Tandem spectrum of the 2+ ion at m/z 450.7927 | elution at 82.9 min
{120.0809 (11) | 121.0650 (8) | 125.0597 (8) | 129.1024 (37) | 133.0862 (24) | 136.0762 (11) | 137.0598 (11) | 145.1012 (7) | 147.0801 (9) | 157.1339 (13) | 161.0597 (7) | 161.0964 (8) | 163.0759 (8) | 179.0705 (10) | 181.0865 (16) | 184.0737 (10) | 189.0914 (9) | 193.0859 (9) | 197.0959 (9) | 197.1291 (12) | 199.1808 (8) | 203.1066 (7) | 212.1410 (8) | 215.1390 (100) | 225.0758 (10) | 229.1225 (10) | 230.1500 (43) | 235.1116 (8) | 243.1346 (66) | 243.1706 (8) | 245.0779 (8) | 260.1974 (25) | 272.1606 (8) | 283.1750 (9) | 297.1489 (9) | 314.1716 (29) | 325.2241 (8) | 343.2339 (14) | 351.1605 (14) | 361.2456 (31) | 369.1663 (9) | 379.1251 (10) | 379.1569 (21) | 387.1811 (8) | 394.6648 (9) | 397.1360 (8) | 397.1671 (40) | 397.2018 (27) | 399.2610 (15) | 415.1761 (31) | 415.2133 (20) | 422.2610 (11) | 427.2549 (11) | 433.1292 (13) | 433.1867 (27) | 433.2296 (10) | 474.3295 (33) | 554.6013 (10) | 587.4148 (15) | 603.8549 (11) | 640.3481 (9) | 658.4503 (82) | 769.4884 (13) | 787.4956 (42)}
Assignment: LEAILTKI (confident)
Mods: none
Elemental formula: C42H77N9O12
Monoisotopic mass: 899.5692 Da
Share of listed intensity explained: 47%
Cleavages seen: 7 of 7
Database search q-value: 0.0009
Protein match: HEAT repeat-containing protein 1 (HEATR1, Q9H583)
Location: 379-386
Organism: Homo sapiens
Order not shown by the fragments: none
Ions assigned:
{120.0809 (11) "unassigned" | 121.0650 (8) "unassigned" | 125.0597 (8) "unassigned" | 129.1024 (37) "unassigned" | 133.0862 (24) "unassigned" | 136.0762 (11) "unassigned" | 137.0598 (11) "unassigned" | 145.1012 (7) "unassigned" | 147.0801 (9) "unassigned" | 157.1339 (13) "unassigned" | 161.0597 (7) "unassigned" | 161.0964 (8) "unassigned" | 163.0759 (8) "unassigned" | 179.0705 (10) "unassigned" | 181.0865 (16) "unassigned" | 184.0737 (10) "unassigned" | 189.0914 (9) "unassigned" | 193.0859 (9) "unassigned" | 197.0959 (9) "unassigned" | 197.1291 (12) "unassigned" | 199.1808 (8) "unassigned" | 203.1066 (7) "unassigned" | 212.1410 (8) "int(TK-H2O)" | 215.1390 (100) "a(2)+" | 225.0758 (10) "unassigned" | 229.1225 (10) "unassigned" | 230.1500 (43) "int(TK)" | 235.1116 (8) "unassigned" | 243.1346 (66) "b(2)+" | 243.1706 (8) "y(2)-NH3+" | 245.0779 (8) "unassigned" | 260.1974 (25) "y(2)+" | 272.1606 (8) "unassigned" | 283.1750 (9) "unassigned" | 297.1489 (9) "unassigned" | 314.1716 (29) "b(3)+" | 325.2241 (8) "unassigned" | 343.2339 (14) "y(3)-H2O+" | 351.1605 (14) "unassigned" | 361.2456 (31) "y(3)+" | 369.1663 (9) "unassigned" | 379.1251 (10) "unassigned" | 379.1569 (21) "unassigned" | 387.1811 (8) "unassigned" | 394.6648 (9) "unassigned" | 397.1360 (8) "unassigned" | 397.1671 (40) "unassigned" | 397.2018 (27) "unassigned" | 399.2610 (15) "a(4)+" | 415.1761 (31) "unassigned" | 415.2133 (20) "unassigned" | 422.2610 (11) "unassigned" | 427.2549 (11) "b(4)+" | 433.1292 (13) "unassigned" | 433.1867 (27) "unassigned" | 433.2296 (10) "unassigned" | 474.3295 (33) "y(4)+" | 554.6013 (10) "unassigned" | 587.4148 (15) "y(5)+" | 603.8549 (11) "unassigned" | 640.3481 (9) "unassigned" | 658.4503 (82) "y(6)+" | 769.4884 (13) "b(7)+" | 787.4956 (42) "y(7)+"}

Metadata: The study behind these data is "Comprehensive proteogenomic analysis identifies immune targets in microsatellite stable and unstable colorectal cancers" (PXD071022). Organism(s): Homo sapiens. Experimental condition: material: primary tumor tissue (large intestine); clinical group: mucinous adenocarcinoma; extract: HLA class I peptides (W6/32 immunoprecipitation). Protease: none. The mass spectrometer was Orbitrap Ascend.